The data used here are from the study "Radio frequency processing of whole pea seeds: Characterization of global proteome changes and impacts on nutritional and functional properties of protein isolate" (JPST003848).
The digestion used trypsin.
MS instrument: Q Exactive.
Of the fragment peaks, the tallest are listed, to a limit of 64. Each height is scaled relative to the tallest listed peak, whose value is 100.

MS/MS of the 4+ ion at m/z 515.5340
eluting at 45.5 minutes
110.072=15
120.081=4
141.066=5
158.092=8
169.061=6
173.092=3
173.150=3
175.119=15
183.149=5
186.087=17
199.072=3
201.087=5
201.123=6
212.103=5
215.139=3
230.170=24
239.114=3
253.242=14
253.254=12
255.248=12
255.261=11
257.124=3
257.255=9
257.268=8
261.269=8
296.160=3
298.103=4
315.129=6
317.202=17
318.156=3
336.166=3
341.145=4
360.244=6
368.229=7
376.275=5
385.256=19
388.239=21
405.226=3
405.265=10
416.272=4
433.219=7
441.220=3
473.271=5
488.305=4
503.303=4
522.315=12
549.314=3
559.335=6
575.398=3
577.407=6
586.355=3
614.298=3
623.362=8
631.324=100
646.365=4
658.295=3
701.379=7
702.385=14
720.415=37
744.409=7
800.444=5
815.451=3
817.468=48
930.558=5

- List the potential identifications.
  (+229.16)-SAQDIANAELPPTHPIR
Confidence: confident

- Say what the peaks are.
  110.072 -> imm. H | 158.092 -> y1-NH3 | 173.092 -> int(AE-CO) | 175.119 -> y1 | 186.087 -> int(AN) | 201.087 -> int(AE) | 230.170 -> intact tag | 239.114 -> int(TH) | 257.124 -> int(ANA) | 296.160 -> int(PPT) | 315.129 -> int(AQD) | 317.202 -> b1 | 318.156 -> int(PTH-H2O) | 336.166 -> int(PTH) | 360.244 -> a2 | 368.229 -> y3-NH3 | 385.256 -> y3 | 388.239 -> b2 | 433.219 -> int(PPTH) | 488.305 -> a3 | 522.315 -> y4 | 614.298 -> b4-NH3 | 623.362 -> y5 | 631.324 -> b4 | 720.415 -> y6 | 744.409 -> b5 | 800.444 -> y7-NH3 | 815.451 -> b6 | 817.468 -> y7 | 930.558 -> y8